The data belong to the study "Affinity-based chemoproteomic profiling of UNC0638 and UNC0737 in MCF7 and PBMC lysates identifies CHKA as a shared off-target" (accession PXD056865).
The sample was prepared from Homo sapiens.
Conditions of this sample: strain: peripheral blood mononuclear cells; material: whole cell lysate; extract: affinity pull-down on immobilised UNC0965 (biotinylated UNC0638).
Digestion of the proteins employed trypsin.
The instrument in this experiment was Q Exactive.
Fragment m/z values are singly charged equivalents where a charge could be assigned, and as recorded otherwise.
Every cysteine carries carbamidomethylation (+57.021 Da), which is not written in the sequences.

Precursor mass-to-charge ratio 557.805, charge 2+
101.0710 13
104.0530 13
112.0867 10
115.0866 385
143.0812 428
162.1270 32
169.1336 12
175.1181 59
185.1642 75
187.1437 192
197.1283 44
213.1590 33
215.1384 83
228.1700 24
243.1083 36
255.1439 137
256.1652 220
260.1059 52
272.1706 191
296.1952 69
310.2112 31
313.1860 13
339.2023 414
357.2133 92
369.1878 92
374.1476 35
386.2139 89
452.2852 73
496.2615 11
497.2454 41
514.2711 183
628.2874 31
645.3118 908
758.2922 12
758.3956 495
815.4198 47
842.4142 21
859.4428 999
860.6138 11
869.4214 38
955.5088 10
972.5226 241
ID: (+43.01)-VITIMQNPR
Est. probability: 0.90
Share of listed intensity explained: 94% | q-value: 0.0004 | Source protein: Small ribosomal subunit protein uS13 (RPS18, P62269) | Residues: 67-75 | Organism: Homo sapiens | Order not fixed by the main ion series: none
Peak identities:
- y1, 175.1181
- y2, 272.1706
- y3, 386.2139
- y4, 514.2711
- y5, 645.3118
- y6, 758.3956
- y7, 859.4428
- y8, 972.5226
- b1, 143.0812
- b2, 256.1652
- b3, 357.2133
- y2-NH3, 255.1439
- y3-NH3, 369.1878
- y4-H2O, 496.2615
- y4-NH3, 497.2454
- y5-NH3, 628.2874
- y7-NH3, 842.4142
- y8-NH3, 955.5088
- b3-H2O, 339.2023
- b4-H2O, 452.2852
- a1, 115.0866
- a2, 228.1700
- internal-IT-CO, 187.1437
- internal-IT-H2O, 197.1283
- internal-IT, 215.1384
- internal-QN, 243.1083
- internal-MQ, 260.1059
- internal-MQN, 374.1476
- Q immonium, 101.0710
- M immonium, 104.0530
- R-NH3 immonium, 112.0867